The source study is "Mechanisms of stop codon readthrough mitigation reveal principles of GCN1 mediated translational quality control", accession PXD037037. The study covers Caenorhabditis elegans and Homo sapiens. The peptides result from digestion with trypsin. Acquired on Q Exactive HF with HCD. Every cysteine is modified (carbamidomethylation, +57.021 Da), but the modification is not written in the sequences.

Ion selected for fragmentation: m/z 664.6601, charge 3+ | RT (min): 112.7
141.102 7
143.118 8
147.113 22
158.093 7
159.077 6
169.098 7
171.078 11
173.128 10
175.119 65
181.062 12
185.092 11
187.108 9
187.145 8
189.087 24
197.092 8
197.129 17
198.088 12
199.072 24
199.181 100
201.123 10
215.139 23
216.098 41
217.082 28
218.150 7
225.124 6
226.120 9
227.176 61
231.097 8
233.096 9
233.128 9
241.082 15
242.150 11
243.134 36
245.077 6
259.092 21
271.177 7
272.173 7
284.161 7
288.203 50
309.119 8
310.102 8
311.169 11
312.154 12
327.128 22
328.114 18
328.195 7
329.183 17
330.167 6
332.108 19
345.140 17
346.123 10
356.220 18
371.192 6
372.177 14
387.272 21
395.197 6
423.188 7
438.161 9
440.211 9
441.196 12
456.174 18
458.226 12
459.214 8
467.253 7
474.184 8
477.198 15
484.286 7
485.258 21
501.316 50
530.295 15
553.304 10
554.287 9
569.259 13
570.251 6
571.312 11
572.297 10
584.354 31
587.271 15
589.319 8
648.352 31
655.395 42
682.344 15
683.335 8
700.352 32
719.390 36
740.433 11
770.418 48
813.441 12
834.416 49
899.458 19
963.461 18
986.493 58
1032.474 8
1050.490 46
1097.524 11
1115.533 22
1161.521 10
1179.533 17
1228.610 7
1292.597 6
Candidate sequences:
- LLEESQLESEDAM(ox)NVLR, 0.99
Mods: oxidation on M13
Chemical formula: C82H138N22O33S
Error: +3.4 ppm
Bond coverage: 15 of 16
Protein's organism: Caenorhabditis elegans
Residues whose order the peaks leave open: none
Peak identities: 158.093 (y1-NH3), 175.119 (y1), 189.087 (internal-ES-CO), 198.088 (internal-SQ-H2O), 199.072 (internal-ES-H2O), 199.181 (a2), 215.139 (internal-LE-CO), 216.098 (internal-SQ), 217.082 (internal-ES), 225.124 (internal-LE-H2O), 227.176 (b2), 231.097 (internal-EE-CO), 241.082 (internal-EE-H2O), 242.150 (internal-QL), 243.134 (internal-LE), 245.077 (internal-ED), 259.092 (internal-EE), 271.177 (y2-NH3), 288.203 (y2), 311.169 (internal-SQL-H2O), 312.154 (internal-LES-H2O), 327.128 (internal-ESQ-H2O), 328.114 (internal-EES-H2O), 329.183 (internal-SQL), 330.167 (internal-LES), 332.108 (internal-SED), 345.140 (internal-ESQ), 346.123 (internal-EES), 356.220 (b3), 371.192 (internal-QLE), 372.177 (internal-LEE), 387.272 (y3), 458.226 (internal-ESQL), 467.253 (b4-H2O), 474.184 (internal-EESQ), 484.286 (y4-NH3), 485.258 (b4), 501.316 (y4), 554.287 (b5-H2O), 572.297 (b5), 584.354 (y5-CH4SO), 648.352 (y5), 682.344 (b6-H2O), 700.352 (b6), 719.390 (y6), 770.418 (y7-CH4SO), 813.441 (b7), 834.416 (y7), 899.458 (y8-CH4SO), 963.461 (y8), 986.493 (y9-CH4SO), 1032.474 (y9-H2O), 1050.490 (y9), 1115.533 (y10-CH4SO), 1161.521 (y10-H2O), 1179.533 (y10)